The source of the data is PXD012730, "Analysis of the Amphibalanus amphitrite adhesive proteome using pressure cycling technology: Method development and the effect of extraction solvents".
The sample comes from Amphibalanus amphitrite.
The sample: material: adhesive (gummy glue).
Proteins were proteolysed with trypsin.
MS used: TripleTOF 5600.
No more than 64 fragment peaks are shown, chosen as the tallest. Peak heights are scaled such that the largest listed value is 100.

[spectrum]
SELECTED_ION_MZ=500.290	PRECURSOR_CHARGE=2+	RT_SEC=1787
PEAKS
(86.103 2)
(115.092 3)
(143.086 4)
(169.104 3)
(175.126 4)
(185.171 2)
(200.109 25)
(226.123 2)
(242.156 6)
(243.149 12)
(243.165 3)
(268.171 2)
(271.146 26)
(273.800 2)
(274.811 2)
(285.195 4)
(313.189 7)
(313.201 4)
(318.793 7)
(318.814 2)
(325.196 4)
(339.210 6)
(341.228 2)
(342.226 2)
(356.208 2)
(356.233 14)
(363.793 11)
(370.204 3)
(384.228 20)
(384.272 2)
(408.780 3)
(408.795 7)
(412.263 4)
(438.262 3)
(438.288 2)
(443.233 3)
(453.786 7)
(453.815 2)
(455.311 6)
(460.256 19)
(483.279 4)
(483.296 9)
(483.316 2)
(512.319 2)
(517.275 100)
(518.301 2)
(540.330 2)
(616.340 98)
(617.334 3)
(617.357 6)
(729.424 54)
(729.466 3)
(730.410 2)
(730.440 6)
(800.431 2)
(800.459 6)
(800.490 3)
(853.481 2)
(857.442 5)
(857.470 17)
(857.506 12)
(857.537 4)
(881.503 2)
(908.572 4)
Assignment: AAGALVGPSTR (prob. 0.99)
Chemical formula: C42H74N14O14 | Calculated monoisotopic mass: 998.5509 Da | Bonds covered: 7 of 10 | Protein's organism: Amphibalanus amphitrite | Observed mass: 998.565 Da | Stretches of unproven order: P8-T10
Fragment matches:
- 143.086: b_2
- 175.126: y_1
- 200.109: b_3
- 242.156: GAL internal
- 243.149: a_4
- 271.146: b_4
- 313.189: AGAL internal
- 356.208: y_7-H2O++
- 356.233: a_5
- 384.228: b_5
- 443.233: y_4-NH3
- 460.256: y_4
- 483.296: b_6
- 512.319: a_7
- 517.275: y_5
- 540.330: b_7
- 616.340: y_6
- 617.334: y_6 iso1
- 729.424: y_7
- 730.440: y_7 iso1
- 800.459: y_8
- 857.470: y_9